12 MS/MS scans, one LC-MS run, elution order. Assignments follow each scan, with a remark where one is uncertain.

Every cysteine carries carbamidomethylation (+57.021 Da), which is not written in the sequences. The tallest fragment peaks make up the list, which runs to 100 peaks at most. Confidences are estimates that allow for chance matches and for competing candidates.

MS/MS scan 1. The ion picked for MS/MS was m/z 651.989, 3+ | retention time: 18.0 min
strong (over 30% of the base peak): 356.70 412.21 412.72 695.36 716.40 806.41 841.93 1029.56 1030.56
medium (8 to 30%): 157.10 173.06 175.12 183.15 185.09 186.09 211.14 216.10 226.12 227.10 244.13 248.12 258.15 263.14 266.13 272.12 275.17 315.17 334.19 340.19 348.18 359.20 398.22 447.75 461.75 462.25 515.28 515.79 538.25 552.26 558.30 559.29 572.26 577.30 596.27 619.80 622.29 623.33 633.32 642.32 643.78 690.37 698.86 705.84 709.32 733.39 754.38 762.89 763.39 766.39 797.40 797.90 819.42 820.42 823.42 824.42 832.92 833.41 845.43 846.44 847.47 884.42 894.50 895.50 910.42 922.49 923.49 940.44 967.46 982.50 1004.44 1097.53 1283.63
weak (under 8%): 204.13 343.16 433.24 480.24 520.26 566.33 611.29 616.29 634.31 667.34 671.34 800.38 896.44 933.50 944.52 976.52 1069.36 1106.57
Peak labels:
275.17,y2 +QK
716.40,y6
845.43,y7 +E
982.50,y8 +H
1097.53,y9 +D
1283.63,y11 +SV
642.32,y11(2+)
698.86,y12(2+) +L
762.89,y13(2+) +Q
806.41,y14(2+) +S
841.93,y15(2+) +A
173.06,b2 +N[Deamidated]G
272.12,b3 +V
343.16,b4 +A
671.34,b7 +SQL
258.15,y2-NH3
515.28,y4-NH3
754.38,y13-NH3(2+)
797.40,y14-H2O(2+)
797.90,y14-NH3(2+)
832.92,y15-H2O(2+)
833.41,y15-NH3(2+)
244.13,a3
315.17,a4
763.39,y13(2+) M+1
Suggested sequence: N[Deamidated]GVASQLSVDHEPSKEQK, 0.98
Modifications: deamidation on N1; Formula: C81H132N24O32; Explained intensity: 28%; Stretches of unproven order: N1-G2, S8-V9, P13-E16, Q17-K18

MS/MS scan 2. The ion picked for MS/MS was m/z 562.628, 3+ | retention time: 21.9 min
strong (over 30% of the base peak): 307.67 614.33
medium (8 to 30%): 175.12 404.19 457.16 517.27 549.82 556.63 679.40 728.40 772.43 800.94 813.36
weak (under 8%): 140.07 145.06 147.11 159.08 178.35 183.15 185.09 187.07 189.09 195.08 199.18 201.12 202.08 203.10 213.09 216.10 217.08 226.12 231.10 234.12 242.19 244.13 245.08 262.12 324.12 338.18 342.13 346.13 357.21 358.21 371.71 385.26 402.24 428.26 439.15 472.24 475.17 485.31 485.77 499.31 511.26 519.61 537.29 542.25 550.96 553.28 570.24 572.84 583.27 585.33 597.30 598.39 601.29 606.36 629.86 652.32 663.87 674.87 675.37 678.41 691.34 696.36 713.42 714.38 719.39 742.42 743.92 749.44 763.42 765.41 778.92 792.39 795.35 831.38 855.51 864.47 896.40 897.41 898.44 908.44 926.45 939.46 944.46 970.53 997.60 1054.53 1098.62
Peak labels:
175.12,y1 +R
404.19,y3 +ND
517.27,y4 +L
614.33,y5 +P
307.67,y5(2+)
742.42,y6 +K
371.71,y6(2+)
855.51,y7 +L
428.26,y7(2+)
970.53,y8 +D
485.77,y8(2+)
1098.62,y9 +K
549.82,y9(2+)
606.36,y10(2+) +I
663.87,y11(2+) +D
728.40,y12(2+) +E
778.92,y13(2+) +T
519.61,y13(3+)
231.10,b2 +ET
475.17,b4 +ED
831.38,b7 +IKD
944.46,b8 +L
597.30,y5-NH3
719.39,y12-H2O(2+)
213.09,b2-H2O
342.13,b3-H2O
457.16,b4-H2O
570.24,b5-H2O
813.36,b7-H2O
926.45,b8-H2O
203.10,a2
556.63,precursor-H2O(3+)
217.08,int ED-CO
242.19,int IK
244.13,int KD
245.08,int ED
346.13,int TED
357.21,int DIK
472.24,int DIKD
485.31,int KDLK
Suggested sequence: ETEDIKDLKPLNDR, 0.99
Modifications: none; Formula: C71H120N20O27; Explained intensity: 63%; Protein: 20 kDa chaperonin, chloroplastic (CPN20, O65282); Position in protein: 153-166; Taxon: Arabidopsis thaliana; Peptide ends: one end was not made by the enzyme; Stretches of unproven order: N12-D13

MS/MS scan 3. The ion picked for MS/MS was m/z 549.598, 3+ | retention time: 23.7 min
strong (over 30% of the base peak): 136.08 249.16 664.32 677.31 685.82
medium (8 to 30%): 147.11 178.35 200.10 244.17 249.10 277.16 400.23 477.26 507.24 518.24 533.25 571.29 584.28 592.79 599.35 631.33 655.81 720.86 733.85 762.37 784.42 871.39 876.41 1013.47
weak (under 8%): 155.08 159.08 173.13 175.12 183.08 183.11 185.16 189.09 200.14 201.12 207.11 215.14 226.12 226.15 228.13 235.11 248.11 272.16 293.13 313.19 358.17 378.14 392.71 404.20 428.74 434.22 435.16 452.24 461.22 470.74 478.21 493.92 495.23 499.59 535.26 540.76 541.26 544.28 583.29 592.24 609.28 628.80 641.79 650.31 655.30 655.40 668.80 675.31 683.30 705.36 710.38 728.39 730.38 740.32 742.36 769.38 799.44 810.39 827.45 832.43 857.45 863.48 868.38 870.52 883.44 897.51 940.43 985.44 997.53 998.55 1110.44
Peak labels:
147.11,y1 +K
244.17,y2 +P
404.20,y3 +C
461.22,y4 +G
518.24,y5 +G
631.33,y6 +L
762.37,y7 +M
876.41,y8 +N
1013.47,y9 +H
507.24,y9(2+)
592.79,y10(2+) +K[Carbamyl]
650.31,y11(2+) +D
685.82,y12(2+) +A
742.36,y13(2+) +I
277.16,b2 +YI
226.15,y2-H2O
584.28,y10-NH3(2+)
641.79,y11-NH3(2+)
677.31,y12-NH3(2+)
733.85,y13-NH3(2+)
249.16,a2
228.13,int LGG
358.17,int ADK[Carbamyl]
495.23,int ADK[Carbamyl]H
136.08,imm Y
Suggested sequence: YIADK[Carbamyl]HNMLGGCPK, 0.85; alternatively none of these, 0.15
Modifications: carbamylation on K5; Formula: C70H111N21O21S2; Explained intensity: 51%; Protein: Glutathione S-transferase class-mu 26 kDa isozyme (P08515); Position in protein: 74-87; Taxon: Schistosoma japonicum; Stretches of unproven order: none

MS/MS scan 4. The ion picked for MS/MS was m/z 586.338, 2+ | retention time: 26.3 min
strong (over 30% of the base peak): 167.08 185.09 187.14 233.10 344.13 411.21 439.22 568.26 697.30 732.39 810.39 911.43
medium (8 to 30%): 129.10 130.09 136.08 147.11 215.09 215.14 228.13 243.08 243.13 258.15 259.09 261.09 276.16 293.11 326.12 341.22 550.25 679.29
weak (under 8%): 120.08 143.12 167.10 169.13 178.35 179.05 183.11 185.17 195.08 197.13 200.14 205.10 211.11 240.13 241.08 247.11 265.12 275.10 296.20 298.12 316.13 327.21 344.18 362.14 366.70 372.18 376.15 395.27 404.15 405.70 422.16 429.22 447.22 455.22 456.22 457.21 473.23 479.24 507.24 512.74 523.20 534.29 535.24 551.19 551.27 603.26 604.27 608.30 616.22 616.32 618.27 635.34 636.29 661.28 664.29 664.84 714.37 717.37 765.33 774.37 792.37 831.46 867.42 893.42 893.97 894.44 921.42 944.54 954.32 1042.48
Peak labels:
147.11,y1 +K
534.29,y6
635.34,y7 +T
732.39,y8 +P
366.70,y8(2+)
831.46,y9 +V
944.54,y10 +I
228.13,b2 +LN
341.22,b3 +I
129.10,y1-H2O
130.09,y1-NH3
714.37,y8-H2O
211.11,b2-NH3
200.14,a2
Suggested sequence: LNIVPTSTGAAK, 0.85; alternatively none of these, 0.15
Modifications: none; Formula: C51H90N14O17; Explained intensity: 13%; Peptide ends: one end was not made by the enzyme; Stretches of unproven order: L1-N2, S7-A11

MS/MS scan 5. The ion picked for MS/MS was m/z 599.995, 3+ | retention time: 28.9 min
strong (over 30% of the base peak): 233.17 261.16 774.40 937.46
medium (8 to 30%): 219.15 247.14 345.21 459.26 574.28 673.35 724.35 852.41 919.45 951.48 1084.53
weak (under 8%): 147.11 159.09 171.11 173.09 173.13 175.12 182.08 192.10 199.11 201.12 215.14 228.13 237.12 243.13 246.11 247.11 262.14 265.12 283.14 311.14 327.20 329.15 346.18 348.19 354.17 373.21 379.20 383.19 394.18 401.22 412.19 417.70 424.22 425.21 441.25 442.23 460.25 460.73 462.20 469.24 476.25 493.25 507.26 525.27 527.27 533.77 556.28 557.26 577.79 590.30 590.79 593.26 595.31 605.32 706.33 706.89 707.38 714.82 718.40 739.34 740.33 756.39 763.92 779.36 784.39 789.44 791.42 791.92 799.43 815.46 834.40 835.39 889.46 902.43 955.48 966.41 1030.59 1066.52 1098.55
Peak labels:
175.12,y1 +R
815.46,y7
1030.59,y9 +SK
706.89,y13(2+)
763.92,y14(2+) +N
799.43,y15(2+) +A
201.12,b2 +SL
346.18,y3-NH3
173.13,a2
Suggested sequence: SLANGPEVSKPLLETSR, 0.75; alternatively none of these, 0.25

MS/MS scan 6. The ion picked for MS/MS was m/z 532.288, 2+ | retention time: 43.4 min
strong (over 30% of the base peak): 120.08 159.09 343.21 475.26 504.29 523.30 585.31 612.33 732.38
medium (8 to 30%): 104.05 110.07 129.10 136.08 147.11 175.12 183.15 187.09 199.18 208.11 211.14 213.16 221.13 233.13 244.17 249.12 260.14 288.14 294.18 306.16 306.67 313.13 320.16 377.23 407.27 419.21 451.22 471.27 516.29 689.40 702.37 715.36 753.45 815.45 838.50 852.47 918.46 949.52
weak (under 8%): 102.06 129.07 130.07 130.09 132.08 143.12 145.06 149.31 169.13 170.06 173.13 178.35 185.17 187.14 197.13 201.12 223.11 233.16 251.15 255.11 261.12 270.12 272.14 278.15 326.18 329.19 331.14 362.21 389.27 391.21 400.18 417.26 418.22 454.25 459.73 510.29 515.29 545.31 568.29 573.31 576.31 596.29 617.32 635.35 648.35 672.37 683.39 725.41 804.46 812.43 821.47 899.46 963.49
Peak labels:
175.12,y1 +R
516.29,y5
702.37,y6 +W
815.45,y7 +L
249.12,b2 +TF
362.21,b3 +L
272.14,y2-NH3
221.13,a2
120.08,imm F
159.09,imm W
Suggested sequence: TFLWGVANR, 0.50; alternatively none of these, 0.50

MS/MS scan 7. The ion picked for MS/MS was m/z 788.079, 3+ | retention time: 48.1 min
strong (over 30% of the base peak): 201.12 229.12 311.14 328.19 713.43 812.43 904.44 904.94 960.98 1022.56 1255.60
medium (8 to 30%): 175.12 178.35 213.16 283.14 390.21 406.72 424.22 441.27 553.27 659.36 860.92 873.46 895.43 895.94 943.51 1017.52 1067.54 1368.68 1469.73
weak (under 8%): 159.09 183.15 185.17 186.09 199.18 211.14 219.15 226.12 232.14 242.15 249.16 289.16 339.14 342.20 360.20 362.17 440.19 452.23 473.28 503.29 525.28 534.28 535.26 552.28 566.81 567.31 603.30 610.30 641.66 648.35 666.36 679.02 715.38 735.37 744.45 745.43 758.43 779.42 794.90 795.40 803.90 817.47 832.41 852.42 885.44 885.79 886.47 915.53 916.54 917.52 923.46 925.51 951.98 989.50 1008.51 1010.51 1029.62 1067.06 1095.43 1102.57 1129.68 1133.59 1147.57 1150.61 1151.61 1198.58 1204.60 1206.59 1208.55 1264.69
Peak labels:
175.12,y1 +R
289.16,y2 +N
390.21,y3 +T
503.29,y4 +L
713.43,y6 +PL
873.46,y7 +C
1010.51,y8 +H
1067.54,y9 +G
534.28,y9(2+)
1198.58,y10 +M
1255.60,y11 +G
1368.68,y12 +I
1469.73,y13 +T
735.37,y13(2+)
803.90,y14(2+) +H
832.41,y15(2+) +G
860.92,y16(2+) +G
904.44,y17(2+) +S
960.98,y18(2+) +L
1017.52,y19(2+) +I
1067.06,y20(2+) +V
229.12,b2 +DL
328.19,b3 +V
441.27,b4 +I
794.90,y14-H2O(2+)
895.43,y17-H2O(2+)
951.98,y18-H2O(2+)
201.12,a2
183.15,int PL-CO
185.17,int LV-CO
211.14,int PL
213.16,int LV
339.14,int SGGH
795.40,y14-H2O(2+) M+1
895.94,y17-H2O(2+) M+1
904.94,y17(2+) M+1
Suggested sequence: DLVILSGGHTIGMGHCPLLTNR via the M+1 peak, 0.99
Modifications: only the fixed ones; Formula: C101H169N31O30S2; Explained intensity: 53%; Stretches of unproven order: D1-L2, P17-L18

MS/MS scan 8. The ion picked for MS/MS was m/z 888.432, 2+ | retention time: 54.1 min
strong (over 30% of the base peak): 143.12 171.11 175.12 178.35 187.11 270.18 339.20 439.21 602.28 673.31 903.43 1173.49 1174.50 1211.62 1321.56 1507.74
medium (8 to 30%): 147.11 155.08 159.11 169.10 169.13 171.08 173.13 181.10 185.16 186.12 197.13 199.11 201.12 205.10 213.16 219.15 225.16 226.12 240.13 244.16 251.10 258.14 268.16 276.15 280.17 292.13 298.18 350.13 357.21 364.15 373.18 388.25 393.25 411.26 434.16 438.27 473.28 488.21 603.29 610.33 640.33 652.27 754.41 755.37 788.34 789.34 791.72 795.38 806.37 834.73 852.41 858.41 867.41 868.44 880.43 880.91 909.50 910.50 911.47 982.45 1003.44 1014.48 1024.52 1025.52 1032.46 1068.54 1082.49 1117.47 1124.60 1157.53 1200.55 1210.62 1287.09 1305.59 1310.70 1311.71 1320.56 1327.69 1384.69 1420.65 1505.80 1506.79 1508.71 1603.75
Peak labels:
147.11,y1 +K
276.15,y2 +E
439.21,y3 +Y
602.28,y4 +Y
673.31,y5 +A
788.34,y6 +D
1173.49,y10
1320.56,y11 +F
171.11,b2 +GL
270.18,b3 +V
357.21,b4 +S
258.14,y2-H2O
652.27,y11-NH3(2+)
339.20,b4-H2O
438.27,b5-H2O
143.12,a2
350.13,int DAY
Suggested sequence: GLVSVFGNDVDAYYEK, 0.99
Modifications: none; Formula: C81H118N18O27; Explained intensity: 27%; Peptide ends: one end was not made by the enzyme; Stretches of unproven order: G1-L2, G7-V10

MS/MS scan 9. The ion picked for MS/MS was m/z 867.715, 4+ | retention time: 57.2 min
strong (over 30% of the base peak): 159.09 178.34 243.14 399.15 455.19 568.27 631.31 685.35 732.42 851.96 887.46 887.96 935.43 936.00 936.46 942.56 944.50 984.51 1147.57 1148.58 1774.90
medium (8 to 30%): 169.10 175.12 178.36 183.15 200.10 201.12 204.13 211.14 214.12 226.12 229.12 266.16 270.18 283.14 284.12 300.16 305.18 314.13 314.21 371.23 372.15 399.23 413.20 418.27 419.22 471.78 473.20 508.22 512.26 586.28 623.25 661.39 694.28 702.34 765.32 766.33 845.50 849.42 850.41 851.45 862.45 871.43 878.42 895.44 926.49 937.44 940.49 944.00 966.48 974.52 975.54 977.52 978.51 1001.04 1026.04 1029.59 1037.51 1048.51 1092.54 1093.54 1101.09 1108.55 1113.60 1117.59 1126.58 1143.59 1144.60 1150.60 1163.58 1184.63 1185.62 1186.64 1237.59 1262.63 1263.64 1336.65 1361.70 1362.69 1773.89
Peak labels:
204.13,y2 +GK
305.18,y3 +T
418.27,y4 +L
661.39,y7 +SGV
732.42,y8 +A
845.50,y9 +L
942.56,y10 +P
471.78,y10(2+)
1029.59,y11 +S
266.16,b2 +HK
871.43,b7
984.51,b8 +L
940.49,b16(2+)
1126.58,b20(2+)
201.12,y4-NH3(2+)
1184.63,y23-H2O(2+)
1117.59,b20-H2O(2+)
159.09,imm W
Suggested sequence: HKVETEFLPLYTNHGIGLTTWSPLASGVLTGK via the M+1 peak, 0.85; alternatively none of these, 0.15
Modifications: none; Formula: C160H248N40O46; Explained intensity: 17%; Protein: Probable voltage-gated potassium channel subunit beta (KAB1, O23016); Position in protein: 187-218; Taxon: Arabidopsis thaliana; Stretches of unproven order: H1-K2, V3-F7, P9-I16, G17-T20, S26-V28, G31-K32

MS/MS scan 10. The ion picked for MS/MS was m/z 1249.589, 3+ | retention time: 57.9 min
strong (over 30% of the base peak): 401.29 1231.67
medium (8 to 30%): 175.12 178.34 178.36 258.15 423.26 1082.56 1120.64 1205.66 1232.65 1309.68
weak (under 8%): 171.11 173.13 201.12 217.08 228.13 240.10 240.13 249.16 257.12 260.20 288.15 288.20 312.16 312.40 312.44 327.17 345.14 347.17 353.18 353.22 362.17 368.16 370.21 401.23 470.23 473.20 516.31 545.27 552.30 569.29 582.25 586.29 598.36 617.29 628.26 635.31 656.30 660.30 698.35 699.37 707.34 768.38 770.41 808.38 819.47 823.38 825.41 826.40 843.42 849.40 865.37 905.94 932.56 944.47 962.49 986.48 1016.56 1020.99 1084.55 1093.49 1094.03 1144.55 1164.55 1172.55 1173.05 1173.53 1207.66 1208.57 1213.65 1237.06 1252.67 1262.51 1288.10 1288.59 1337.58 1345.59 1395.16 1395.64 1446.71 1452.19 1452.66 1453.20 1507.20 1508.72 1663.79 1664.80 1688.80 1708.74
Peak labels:
260.20,y2 +IK
423.26,y3 +Y
552.30,y4 +E
699.37,y5 +F
770.41,y6 +A
1082.56,y9 +PSQ
1252.67,y11 +GL
1309.68,y12 +G
1446.71,y13 +H
1663.79,y15 +GC
905.94,y16(2+) +F
1093.49,y19(2+) +FNN
1172.55,y21(2+) +GT
1288.10,y23(2+) +CA
1345.59,y24(2+) +D
171.11,b2 +GI
258.15,b3 +S
843.42,b8
823.38,y15-H2O(2+)
1507.20,y27-NH3(2+)
240.13,b3-H2O
353.22,b4-H2O
569.29,b6-H2O
825.41,b8-H2O
826.40,b8-NH3
1688.80,b16-H2O
228.13,int GGL
288.15,int SLS
345.14,int SEQ
347.17,int QAF
370.21,int QQL
473.20,int SEQQ
660.30,int PSQAFE
1173.05,y21(2+) M+1
1288.59,y23(2+) M+1
1664.80,y15 M+1
Suggested sequence: GISLSEQQLVDCAGTFNNFGCHGGLPSQAFEYIK via the M+2 peak, 0.98
Modifications: only the fixed ones; Formula: C164H246N44O53S2; Explained intensity: 30%; Stretches of unproven order: G1-I2, L4-Q8, L9-V10, C12-A13, G14-T15, F16-N18, G20-C21, G24-L25, P26-Q28, I33-K34

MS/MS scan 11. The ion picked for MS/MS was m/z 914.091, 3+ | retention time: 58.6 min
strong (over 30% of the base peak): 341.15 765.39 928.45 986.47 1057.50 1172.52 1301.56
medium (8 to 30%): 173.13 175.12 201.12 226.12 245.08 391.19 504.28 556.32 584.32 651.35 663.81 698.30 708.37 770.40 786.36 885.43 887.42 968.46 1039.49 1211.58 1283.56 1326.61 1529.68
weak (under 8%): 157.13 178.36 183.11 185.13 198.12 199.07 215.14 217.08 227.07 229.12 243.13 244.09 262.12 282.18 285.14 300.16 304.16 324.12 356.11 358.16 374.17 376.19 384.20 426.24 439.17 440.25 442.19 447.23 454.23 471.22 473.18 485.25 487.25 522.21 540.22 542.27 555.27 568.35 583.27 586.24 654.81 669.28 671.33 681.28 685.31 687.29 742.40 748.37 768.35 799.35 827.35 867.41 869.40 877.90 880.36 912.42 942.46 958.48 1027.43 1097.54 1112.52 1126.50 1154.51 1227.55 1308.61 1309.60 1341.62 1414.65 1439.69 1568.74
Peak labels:
175.12,y1 +R
304.16,y2 +E
391.19,y3 +S
504.28,y4 +L
651.35,y5 +F
708.37,y6 +G
765.39,y7 +G
928.45,y8 +Y
1057.50,y9 +E
1172.52,y10 +D
1301.56,y11 +E
1414.65,y12 +L
1529.68,y13 +D
877.90,y15(2+) +PQ
201.12,b2 +VT
584.32,b5 +VFH
770.40,b6 +W
885.43,b7 +D
986.47,b8 +T
1211.58,b10 +PQ
1326.61,b11 +D
663.81,b11(2+)
1439.69,b12 +L
1568.74,b13 +E
374.17,y3-NH3
487.25,y4-NH3
748.37,y7-NH3
1039.49,y9-H2O
1154.51,y10-H2O
183.11,b2-H2O
282.18,b3-H2O
867.41,b7-H2O
968.46,b8-H2O
1308.61,b11-H2O
1309.60,b11-NH3
654.81,b11-H2O(2+)
173.13,a2
556.32,a5
742.40,a6
958.48,a8
198.12,int PQ-CO
199.07,int DT-H2O
215.14,int LE-CO
217.08,int DT
226.12,int PQ
227.07,int ED-H2O
229.12,int DL
243.13,int LE
244.09,int QD
245.08,int ED
262.12,int GGF
285.14,int FH
341.15,int PQD
358.16,int DLE
384.20,int VFH
439.17,int HWD
442.19,int DTPQ
454.23,int PQDL
471.22,int FHW
485.25,int TVFH
540.22,int HWDT
583.27,int PQDLE
586.24,int FHWD
698.30,int PQDLED
Suggested sequence: VTVFHWDTPQDLEDEYGGFLSER, 0.99
Modifications: none; Formula: C124H174N30O41; Explained intensity: 85%; Peptide ends: one end was not made by the enzyme; Stretches of unproven order: V1-T2, V3-H5, P9-Q10

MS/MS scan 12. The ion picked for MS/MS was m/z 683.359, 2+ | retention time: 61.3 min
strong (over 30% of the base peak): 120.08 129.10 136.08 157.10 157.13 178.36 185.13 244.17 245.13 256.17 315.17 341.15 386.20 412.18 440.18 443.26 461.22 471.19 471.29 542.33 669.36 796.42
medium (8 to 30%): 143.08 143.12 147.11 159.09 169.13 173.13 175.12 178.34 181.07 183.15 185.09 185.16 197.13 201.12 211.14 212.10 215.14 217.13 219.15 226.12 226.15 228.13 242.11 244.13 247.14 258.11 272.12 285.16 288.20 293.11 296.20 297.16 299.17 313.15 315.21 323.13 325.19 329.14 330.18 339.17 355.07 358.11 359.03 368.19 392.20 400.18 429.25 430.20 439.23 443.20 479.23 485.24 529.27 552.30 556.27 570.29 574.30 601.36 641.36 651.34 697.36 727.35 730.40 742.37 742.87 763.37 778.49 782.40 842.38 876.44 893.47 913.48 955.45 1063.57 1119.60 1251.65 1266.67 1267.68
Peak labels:
697.36,y6
796.42,y7 +V
185.13,b2 +AI
256.17,b3 +A
570.29,b7
669.36,b8 +V
913.48,b10 +PF
201.12,y2-H2O
651.34,b8-H2O
157.13,a2
641.36,a8
120.08,imm F
Suggested sequence: AIAGEAGVPFFSIS, 0.55; alternatively none of these, 0.45

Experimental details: Source species: Arabidopsis thaliana. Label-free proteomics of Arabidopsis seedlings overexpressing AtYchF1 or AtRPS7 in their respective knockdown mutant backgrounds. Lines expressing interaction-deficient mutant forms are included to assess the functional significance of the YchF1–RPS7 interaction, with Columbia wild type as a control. Total protein from 11-day-old whole seedlings, chloroform-methanol precipitation, urea lysis, DTT/iodoacetamide, overnight tryptic digestion, C18 desalting; label-free LC-MS/MS on an Orbitrap Fusion Lumos. Experimental condition: material: whole seedlings; time: 11 days old. Digestion enzyme: trypsin. How were the spectra acquired? On Orbitrap Fusion Lumos, using HCD.